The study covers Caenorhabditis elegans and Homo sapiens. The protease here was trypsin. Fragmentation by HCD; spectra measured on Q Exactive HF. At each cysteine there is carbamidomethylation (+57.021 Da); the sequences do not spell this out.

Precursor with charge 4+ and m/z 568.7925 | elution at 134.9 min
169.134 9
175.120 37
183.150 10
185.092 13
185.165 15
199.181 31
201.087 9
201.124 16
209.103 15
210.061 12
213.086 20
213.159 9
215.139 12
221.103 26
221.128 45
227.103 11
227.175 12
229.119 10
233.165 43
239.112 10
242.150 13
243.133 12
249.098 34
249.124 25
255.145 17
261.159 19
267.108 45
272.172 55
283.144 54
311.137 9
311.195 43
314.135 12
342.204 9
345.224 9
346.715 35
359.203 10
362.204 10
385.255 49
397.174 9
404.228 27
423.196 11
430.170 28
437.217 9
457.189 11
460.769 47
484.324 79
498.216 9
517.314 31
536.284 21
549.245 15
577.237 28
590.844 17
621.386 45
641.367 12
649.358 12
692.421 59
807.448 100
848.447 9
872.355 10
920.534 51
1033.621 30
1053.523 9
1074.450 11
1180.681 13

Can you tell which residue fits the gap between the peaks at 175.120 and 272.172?
With a residue mass of 97.053, proline (P) matches the gap of 97.052.

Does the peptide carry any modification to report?
No reportable modification.

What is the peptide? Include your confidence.
  FYEHPDTTTFLIDAHVIPR: high, 99%

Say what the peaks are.
175.120 is y1 | 185.092 is PD-CO internal | 185.165 is VI-CO internal | 199.181 is LI-CO internal | 201.124 is ID-CO internal | 209.103 is AH internal | 213.086 is PD internal | 213.159 is VI internal | 221.128 is TF-CO internal | 227.175 is LI internal | 229.119 is ID internal | 233.165 is FL-CO internal | 239.112 is EH-CO internal | 249.098 is EH-H2O internal | 249.124 is TF internal | 255.145 is y2-NH3 | 261.159 is FL internal | 267.108 is EH internal | 272.172 is y2 | 283.144 is a2 | 311.137 is b2 | 311.195 is y5 2+ | 314.135 is PDT internal | 342.204 is LID internal | 346.715 is y6 2+ | 385.255 is y3 | 404.228 is y7 2+ | 423.196 is DAHV internal | 430.170 is YEH internal | 437.217 is IDAH internal | 460.769 is y8 2+ | 484.324 is y4 | 517.314 is y9 2+ | 549.245 is a4 | 577.237 is b4 | 590.844 is y10 2+ | 621.386 is y5 | 641.367 is y11 2+ | 692.421 is y6 | 807.448 is y7 | 848.447 is y15 2+ | 872.355 is b7-H2O | 920.534 is y8 | 1033.621 is y9 | 1074.450 is b9-H2O | 1180.681 is y10